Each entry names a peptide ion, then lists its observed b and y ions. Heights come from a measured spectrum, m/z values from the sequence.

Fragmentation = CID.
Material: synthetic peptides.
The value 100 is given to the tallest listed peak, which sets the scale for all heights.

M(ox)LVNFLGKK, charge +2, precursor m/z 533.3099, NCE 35
[223.160 1] [y4^2] | [261.127 26] [b2] | [275.208 2] [y2] | [332.229 17] [y3] | [360.195 38] [b3] | [403.250 8] [y7^2] |
[445.313 12] [y4] | [459.792 5] [y8^2] | [460.257 5] [b8^2] | [474.238 6] [b4] | [592.382 14] [y5] | [621.307 9] [b5] |
[706.425 83] [y6] | [734.391 10] [b6] | [791.412 4] [b7] | [805.493 100] [y7] | [918.577 8] [y8] | [919.507 13] [b8]

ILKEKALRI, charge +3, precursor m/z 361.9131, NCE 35
[132.102 1] [y1] | [201.147 1] [y3^2] | [227.175 5] [b2] | [236.666 3] [y4^2] | [288.203 2] [y2] | [300.713 2] [y5^2] |
[306.708 3] [b5^2] | [342.226 2] [b6^2] | [355.270 1] [b3] | [365.235 1] [y6^2] | [398.768 1] [b7^2] | [401.287 5] [y3] |
[429.282 72] [y7^2] | [472.324 8] [y4] | [476.819 1] [b8^2] | [484.313 2] [b4] | [485.824 100] [y8^2] | [600.419 1] [y5] |
[612.408 1] [b5] | [683.445 1] [b6] | [729.462 3] [y6] | [857.557 1] [y7]

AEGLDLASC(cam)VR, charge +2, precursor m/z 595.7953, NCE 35
[175.119 6] [y1] | [201.087 13] [b2] | [258.108 20] [b3] | [274.187 9] [y2] | [353.189 1] [y6^2] | [371.193 20] [b4] |
[410.703 1] [y7^2] | [434.218 29] [y3] | [467.245 1] [y8^2] | [486.219 35] [b5] | [495.755 13] [y9^2] | [521.250 100] [y4] |
[560.277 5] [y10^2] | [592.287 15] [y5] | [599.304 1] [b6] | [670.341 46] [b7] | [705.371 43] [y6] | [757.373 12] [b8] |
[820.398 93] [y7] | [917.403 5] [b9] | [933.482 6] [y8] | [990.504 42] [y9] | [1016.472 13] [b10] | [1119.546 1] [y10]

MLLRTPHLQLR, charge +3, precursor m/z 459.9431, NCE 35
[175.119 3] [y1] | [245.132 8] [b2] | [257.662 1] [b4^2] | [265.176 2] [y4^2] | [288.203 4] [y2] | [308.186 1] [b5^2] |
[333.706 4] [y5^2] | [356.712 2] [b6^2] | [358.216 1] [b3] | [382.232 6] [y6^2] | [416.262 32] [y3] | [425.242 25] [b7^2] |
[432.756 3] [y7^2] | [481.784 7] [b8^2] | [510.807 16] [y8^2] | [514.317 2] [b4] | [529.346 48] [y4] | [545.813 8] [b9^2] |
[567.349 100] [y9^2] | [602.355 4] [b10^2] | [615.365 14] [b5] | [623.891 59] [y10^2] | [666.405 5] [y5] | [712.417 1] [b6] |
[763.457 2] [y6] | [849.476 4] [b7] | [864.505 1] [y7] | [962.560 1] [b8] | [1090.619 1] [b9]

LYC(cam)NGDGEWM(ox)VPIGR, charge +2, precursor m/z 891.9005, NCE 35
[277.155 1] [b2] | [345.224 3] [y3] | [437.185 4] [b3] | [442.277 100] [y4] | [502.255 2] [y8^2] | [541.346 13] [y5] |
[551.228 3] [b4] | [588.279 2] [y10^2] | [608.250 2] [b5] | [673.812 3] [y12^2] | [688.381 18] [y6] | [723.277 9] [b6] |
[753.827 28] [y13^2] | [780.298 3] [b7] | [835.359 15] [y14^2] | [874.460 77] [y7] | [909.341 4] [b8] | [1003.503 4] [y8] |
[1060.524 24] [y9] | [1095.420 4] [b9] | [1175.551 8] [y10] | [1232.573 11] [y11] | [1242.455 7] [b10] | [1341.524 52] [b11] |
[1346.616 11] [y12] | [1438.577 1] [b12] | [1506.646 3] [y13] | [1551.661 6] [b13] | [1608.682 4] [b14]

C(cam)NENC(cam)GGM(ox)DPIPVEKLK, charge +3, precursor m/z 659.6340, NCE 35
[259.171 1] [y4^2] | [260.197 1] [y2] | [275.081 8] [b2] | [308.705 1] [y5^2] | [357.231 40] [y6^2] | [388.292 7] [y3] |
[404.123 7] [b3] | [413.773 2] [y7^2] | [462.300 25] [y8^2] | [517.334 8] [y4] | [518.166 8] [b4] | [519.813 7] [y9^2] |
[593.331 4] [y10^2] | [616.403 4] [y5] | [621.842 7] [y11^2] | [650.352 38] [y12^2] | [678.197 4] [b5] | [713.456 100] [y6] |
[730.368 25] [y13^2] | [735.219 2] [b6] | [787.389 22] [y14^2] | [792.240 4] [b7] | [826.540 4] [y7] | [851.911 54] [y15^2] |
[859.353 1] [b15^2] | [908.932 12] [y16^2] | [915.895 3] [b16^2] | [923.592 18] [y8] | [939.275 2] [b8] | [1038.619 7] [y9] |
[1054.302 27] [b9] | [1185.655 1] [y10] | [1242.676 1] [y11] | [1264.439 5] [b11] | [1299.698 1] [y12] | [1589.603 1] [b14]

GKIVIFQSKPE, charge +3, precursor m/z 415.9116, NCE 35
[148.060 2] [y1] | [150.108 1] [b3^2] | [186.124 8] [b2] | [187.108 1] [y3^2] | [199.642 1] [b4^2] | [230.624 2] [y4^2] |
[245.113 7] [y2] | [256.184 7] [b5^2] | [299.208 4] [b3] | [329.718 66] [b6^2] | [368.187 92] [y6^2] | [373.208 12] [y3] |
[393.747 57] [b7^2] | [398.276 45] [b4] | [424.729 39] [y7^2] | [437.263 5] [b8^2] | [460.240 100] [y4] | [474.263 8] [y8^2] |
[511.360 84] [b5] | [530.805 7] [y9^2] | [549.837 2] [b10^2] | [588.299 62] [y5] | [594.853 1] [y10^2] | [658.429 24] [b6] |
[735.367 7] [y6] | [786.487 1] [b7] | [848.451 1] [y7] | [873.519 1] [b8] | [947.520 1] [y8] | [1001.614 1] [b9]

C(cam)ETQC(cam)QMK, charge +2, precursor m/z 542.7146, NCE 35
[278.153 6] [y2] | [290.081 57] [b2] | [347.654 7] [y5^2] | [391.128 13] [b3] | [398.178 13] [y6^2] | [406.212 19] [y3] |
[462.699 28] [y7^2] | [566.242 41] [y4] | [679.217 24] [b5] | [694.301 38] [y5] | [795.349 100] [y6] | [807.276 7] [b6] |
[924.391 6] [y7] | [938.316 15] [b7]